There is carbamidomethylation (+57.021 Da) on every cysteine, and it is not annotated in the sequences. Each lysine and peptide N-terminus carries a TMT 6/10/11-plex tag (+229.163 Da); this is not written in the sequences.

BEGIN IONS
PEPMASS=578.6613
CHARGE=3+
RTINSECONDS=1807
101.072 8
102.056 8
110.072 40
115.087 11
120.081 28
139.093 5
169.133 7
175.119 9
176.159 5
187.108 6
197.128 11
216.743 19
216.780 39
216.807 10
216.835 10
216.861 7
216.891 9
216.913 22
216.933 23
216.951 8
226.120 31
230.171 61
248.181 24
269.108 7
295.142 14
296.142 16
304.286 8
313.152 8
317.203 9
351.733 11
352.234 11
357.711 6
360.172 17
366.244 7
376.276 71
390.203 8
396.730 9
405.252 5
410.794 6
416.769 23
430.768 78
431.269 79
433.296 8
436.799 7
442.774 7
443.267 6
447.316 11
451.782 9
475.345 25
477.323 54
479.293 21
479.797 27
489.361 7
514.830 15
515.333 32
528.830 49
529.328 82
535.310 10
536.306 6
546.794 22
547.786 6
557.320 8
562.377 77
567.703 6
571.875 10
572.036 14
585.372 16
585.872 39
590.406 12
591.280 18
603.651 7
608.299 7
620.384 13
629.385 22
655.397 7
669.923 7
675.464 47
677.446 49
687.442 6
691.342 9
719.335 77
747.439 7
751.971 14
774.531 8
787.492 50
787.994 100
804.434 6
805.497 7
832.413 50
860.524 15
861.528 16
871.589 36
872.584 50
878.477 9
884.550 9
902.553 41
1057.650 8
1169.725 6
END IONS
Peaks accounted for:
376.28 → y1
477.32 → y2
590.41 → y3
677.45 → y4
805.50 → y5
902.55 → y6
451.78 → y6++
390.20 → b1
591.28 → b3
719.34 → b4
832.41 → b5
787.49 → y5-H2O
884.55 → y6-H2O
442.77 → y6-H2O++
443.27 → y6-NH3++
691.34 → a4
295.14 → internal-PQS-H2O
313.15 → internal-PQS
101.07 → imm Q
230.17 → whole tag
First choice: CSNQLPQSITK (99%)
PTMs: only the fixed ones; Calculated mass: 1732.9548 Da; Precursor error: +4.2 ppm; Matched intensity: 27%; Taxon: Rattus norvegicus; Observed mass: 1732.962 Da; Residues whose order the peaks leave open: S2-N3
Likely interfering peptide: SKGEPVISVK (3+), giving y2 475.35, y3 562.38, y4 675.46, y5 774.53, b4 860.52, y6 871.59, y8 1057.65, b7 1169.73

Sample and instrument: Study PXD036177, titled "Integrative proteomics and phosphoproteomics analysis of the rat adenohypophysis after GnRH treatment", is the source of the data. Taxonomy: Rattus norvegicus. Sample details: material: adenohypophysis; multiplexed conditions: negative control and GnRH (gonadorelin) treated. Digestion enzyme: trypsin. Precursors were fragmented using HCD; instrument: Q Exactive HF.